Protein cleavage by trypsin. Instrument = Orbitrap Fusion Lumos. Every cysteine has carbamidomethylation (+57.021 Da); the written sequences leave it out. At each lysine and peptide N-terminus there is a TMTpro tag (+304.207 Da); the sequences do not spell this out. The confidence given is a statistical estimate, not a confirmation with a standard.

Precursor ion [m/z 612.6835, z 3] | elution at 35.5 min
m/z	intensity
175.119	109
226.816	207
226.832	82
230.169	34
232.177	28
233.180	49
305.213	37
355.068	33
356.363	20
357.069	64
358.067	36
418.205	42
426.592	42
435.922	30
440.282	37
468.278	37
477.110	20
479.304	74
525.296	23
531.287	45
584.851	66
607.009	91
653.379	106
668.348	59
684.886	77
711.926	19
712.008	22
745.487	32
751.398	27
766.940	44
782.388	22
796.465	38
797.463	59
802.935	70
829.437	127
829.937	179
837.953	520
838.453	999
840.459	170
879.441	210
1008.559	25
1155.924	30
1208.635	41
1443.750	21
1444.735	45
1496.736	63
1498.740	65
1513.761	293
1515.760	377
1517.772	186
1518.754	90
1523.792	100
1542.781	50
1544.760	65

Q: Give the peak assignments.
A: 175.12 [y1]; 305.21 [tag ion]; 418.21 [y3]; 440.28 [a1]; 468.28 [b1]; 479.30 [b3^2]; 525.30 [b2]; 531.29 [y4]; 584.85 [b5^2]; 607.01 [precursor-17^3]; 653.38 [b6^2]; 668.35 [y5]; 684.89 [y9^2]; 766.94 [b8^2]; 782.39 [y6]; 879.44 [y7]

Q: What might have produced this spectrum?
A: YGKPNHLNER, probability 99%

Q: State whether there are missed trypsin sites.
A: None were missed.

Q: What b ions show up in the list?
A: b1, b2, b3, b5, b6 and b8.

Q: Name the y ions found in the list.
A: y1, y3, y4, y5, y6, y7 and y9.

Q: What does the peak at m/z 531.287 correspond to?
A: m/z 531.287 is y4: the last 4 residues (LNER), charge 1+.